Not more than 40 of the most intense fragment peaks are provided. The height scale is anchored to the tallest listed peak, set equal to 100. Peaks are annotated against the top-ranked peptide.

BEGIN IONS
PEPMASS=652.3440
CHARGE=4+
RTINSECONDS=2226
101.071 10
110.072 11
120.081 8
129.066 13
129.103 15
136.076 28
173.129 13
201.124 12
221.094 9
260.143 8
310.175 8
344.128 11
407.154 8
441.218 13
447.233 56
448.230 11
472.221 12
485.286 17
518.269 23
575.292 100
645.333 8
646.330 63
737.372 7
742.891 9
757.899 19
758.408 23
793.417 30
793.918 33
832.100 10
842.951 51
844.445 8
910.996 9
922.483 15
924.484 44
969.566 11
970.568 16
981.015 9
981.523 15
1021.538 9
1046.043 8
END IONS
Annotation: {"y4": 447.233, "y5 +A": 518.269, "y6 +G": 575.292, "y7 +A": 646.330, "y9 +YL": 922.483, "y10 +V": 1021.538, "b2 +LS": 201.124, "b14++": 757.899, "b15++ +A": 793.417, "b16++ +V": 842.951, "b17++ +Y": 924.484, "a2": 173.129, "int AG-CO": 101.071, "int AG": 129.066, "immonium H": 110.072, "immonium Y": 136.076, "b14++ isotope": 758.408, "b15++ isotope": 793.918}
Possible sequences:
1) LSIEGLKSLYDTGHAVYLAGAGNTR (90%)
Modifications: none | Formula: C115H184N32O37 | Bond coverage: 9 of 24 | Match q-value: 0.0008 | Residues whose order the peaks leave open: L1-S2, I3-H14, G22-R25

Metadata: The sample material stems from Desulfofundulus sp. TPOSR. The proteins underwent trypsin digestion. MS/MS on Orbitrap Exploris 480, fragmentation by HCD.